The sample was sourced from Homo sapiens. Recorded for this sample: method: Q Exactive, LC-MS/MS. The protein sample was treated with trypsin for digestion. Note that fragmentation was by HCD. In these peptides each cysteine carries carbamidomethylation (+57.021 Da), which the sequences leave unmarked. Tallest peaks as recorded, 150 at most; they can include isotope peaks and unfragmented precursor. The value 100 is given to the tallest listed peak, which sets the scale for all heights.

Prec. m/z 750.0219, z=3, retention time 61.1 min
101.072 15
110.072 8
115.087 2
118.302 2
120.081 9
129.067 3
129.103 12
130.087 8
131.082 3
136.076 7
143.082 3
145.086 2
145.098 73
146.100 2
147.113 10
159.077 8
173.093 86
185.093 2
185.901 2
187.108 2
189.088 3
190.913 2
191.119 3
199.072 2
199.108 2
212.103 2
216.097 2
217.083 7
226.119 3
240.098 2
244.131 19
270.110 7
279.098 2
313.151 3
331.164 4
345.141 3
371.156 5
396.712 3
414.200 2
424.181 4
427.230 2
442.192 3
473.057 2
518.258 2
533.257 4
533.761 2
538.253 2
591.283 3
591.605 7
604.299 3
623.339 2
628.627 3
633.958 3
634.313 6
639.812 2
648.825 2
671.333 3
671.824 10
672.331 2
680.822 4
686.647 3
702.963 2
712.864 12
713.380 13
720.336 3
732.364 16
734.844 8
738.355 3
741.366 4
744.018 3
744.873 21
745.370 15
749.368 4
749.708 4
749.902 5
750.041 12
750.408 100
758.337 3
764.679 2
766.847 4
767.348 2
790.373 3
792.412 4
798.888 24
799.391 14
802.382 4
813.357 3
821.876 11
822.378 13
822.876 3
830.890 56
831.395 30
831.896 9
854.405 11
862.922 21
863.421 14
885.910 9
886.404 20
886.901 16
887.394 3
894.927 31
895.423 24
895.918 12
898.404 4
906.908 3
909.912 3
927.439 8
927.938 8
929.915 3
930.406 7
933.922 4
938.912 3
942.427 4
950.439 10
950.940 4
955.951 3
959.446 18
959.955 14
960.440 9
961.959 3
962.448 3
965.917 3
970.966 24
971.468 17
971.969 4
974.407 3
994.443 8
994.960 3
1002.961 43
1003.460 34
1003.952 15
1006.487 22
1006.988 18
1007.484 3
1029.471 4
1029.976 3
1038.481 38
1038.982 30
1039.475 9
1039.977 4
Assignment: TAASEQGDFYITGDRARM[+15.9949]DK (confident)
Modifications: oxidation on M18
Theoretical neutral mass: 2247.0226 Da
Error: +9.4 ppm
Matched intensity: 69%
Bonds covered: 11 of 19
Observed mass: 2247.044 Da
Stretches of unproven order: T1-A2, Y10-I11, T12-D14, R15-D19
Fragment assignments:
m/z 101.072: Q immonium
m/z 115.087: internal AA-28
m/z 120.081: F immonium
m/z 129.103: y1-18
m/z 130.087: y1-17
m/z 131.082: internal AS-28
m/z 136.076: Y immonium
m/z 143.082: internal AA
m/z 145.098: a2
m/z 146.100: a2 M+1
m/z 147.113: y1
m/z 159.077: internal AS
m/z 173.093: b2
m/z 189.088: internal SE-28
m/z 199.072: internal SE-18
m/z 217.083: internal SE
m/z 226.119: b3-18
m/z 244.131: b3
m/z 313.151: b4-18
m/z 331.164: b4
m/z 345.141: internal SEQ
m/z 396.712: y6^2
m/z 442.192: b5-18
m/z 533.257: y9^2
m/z 533.761: y9^2 M+1
m/z 671.333: y11^2
m/z 744.018: p-18^3
m/z 744.873: y12^2
m/z 745.370: y12^2 M+1
m/z 792.412: y6
m/z 802.382: y13^2
m/z 821.876: y14-18^2
m/z 822.378: y14-17^2
m/z 822.876: y14-17^2 M+1
m/z 830.890: y14^2
m/z 831.395: y14^2 M+1
m/z 831.896: y14^2 M+2
m/z 862.922: y15-64^2
m/z 863.421: y15-64^2 M+1
m/z 885.910: y15-18^2
m/z 886.404: y15-17^2
m/z 886.901: y15-17^2 M+1
m/z 887.394: y15-17^2 M+2
m/z 894.927: y15^2
m/z 895.423: y15^2 M+1
m/z 895.918: y15^2 M+2
m/z 927.439: y16-64^2
m/z 927.938: y16-64^2 M+1
m/z 950.439: y16-18^2
m/z 950.940: y16-18^2 M+1
m/z 959.446: y16^2
m/z 959.955: y16^2 M+1
m/z 970.966: y17-64^2
m/z 971.468: y17-64^2 M+1
m/z 971.969: y17-64^2 M+2
m/z 994.443: y17-17^2
m/z 1002.961: y17^2
m/z 1003.460: y17^2 M+1
m/z 1003.952: y17^2 M+2
m/z 1006.487: y18-64^2
m/z 1006.988: y18-64^2 M+1
m/z 1007.484: y18-64^2 M+2
m/z 1029.471: y18-18^2
m/z 1029.976: y18-18^2 M+1
m/z 1038.481: y18^2
m/z 1038.982: y18^2 M+1
m/z 1039.475: y18^2 M+2
m/z 1039.977: y18^2 M+3